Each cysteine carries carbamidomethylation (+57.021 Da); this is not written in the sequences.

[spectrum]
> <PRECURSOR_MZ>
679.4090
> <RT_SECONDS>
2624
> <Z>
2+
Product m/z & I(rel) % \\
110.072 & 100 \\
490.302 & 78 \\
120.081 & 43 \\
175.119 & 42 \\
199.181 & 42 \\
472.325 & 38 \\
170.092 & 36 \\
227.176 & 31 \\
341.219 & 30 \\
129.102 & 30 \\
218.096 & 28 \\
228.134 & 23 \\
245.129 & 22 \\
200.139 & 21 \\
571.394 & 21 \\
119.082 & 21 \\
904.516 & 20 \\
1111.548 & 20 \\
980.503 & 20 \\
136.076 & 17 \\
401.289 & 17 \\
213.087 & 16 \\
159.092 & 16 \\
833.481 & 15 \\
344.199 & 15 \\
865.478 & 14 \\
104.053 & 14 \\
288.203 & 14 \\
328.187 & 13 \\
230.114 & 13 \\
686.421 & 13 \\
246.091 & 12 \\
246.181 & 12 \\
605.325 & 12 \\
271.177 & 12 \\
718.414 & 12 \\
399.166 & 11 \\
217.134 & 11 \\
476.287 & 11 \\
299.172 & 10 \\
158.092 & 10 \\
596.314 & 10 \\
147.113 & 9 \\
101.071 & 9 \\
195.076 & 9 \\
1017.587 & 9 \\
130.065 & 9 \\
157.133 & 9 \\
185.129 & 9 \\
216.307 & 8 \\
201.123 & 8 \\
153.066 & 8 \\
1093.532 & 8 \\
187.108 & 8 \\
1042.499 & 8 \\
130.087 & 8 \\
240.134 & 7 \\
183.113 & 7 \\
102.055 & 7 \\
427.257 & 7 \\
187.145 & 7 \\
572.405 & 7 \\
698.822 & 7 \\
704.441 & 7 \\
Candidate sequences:
- LLNLAETIPFVK [0.99]
Molecular formula: C65H108N14O17
Monoisotopic mass: 1356.8017 Da
Backbone bonds with an ion: 8 of 11
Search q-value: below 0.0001
From protein: long-chain-fatty-acid--CoA ligase (EmuJ_000078800, A0A087VXW2)
Precursor neutral mass: 1356.803 Da
Order not shown by the fragments: T7-I8, P9-F10
Explained peaks: y1 +K at 147.113 | y2 +V at 246.181 | y4 +PF at 490.302 | y6 +TI at 704.441 | y7 +E at 833.481 | y8 +A at 904.516 | y9 +L at 1017.587 | b2 +LL at 227.176 | b3 +N at 341.219 | y1-H2O at 129.102 | y1-NH3 at 130.087 | y6-H2O at 686.421 | a2 at 199.181 | int NLA at 299.172 | int PFV at 344.199 | imm(E) at 102.055 | imm(F) at 120.081

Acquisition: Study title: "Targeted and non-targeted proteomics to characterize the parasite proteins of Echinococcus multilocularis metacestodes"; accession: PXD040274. The sample derives from Echinococcus multilocularis. Protease for the digest: trypsin. Fragmentation technique: HCD.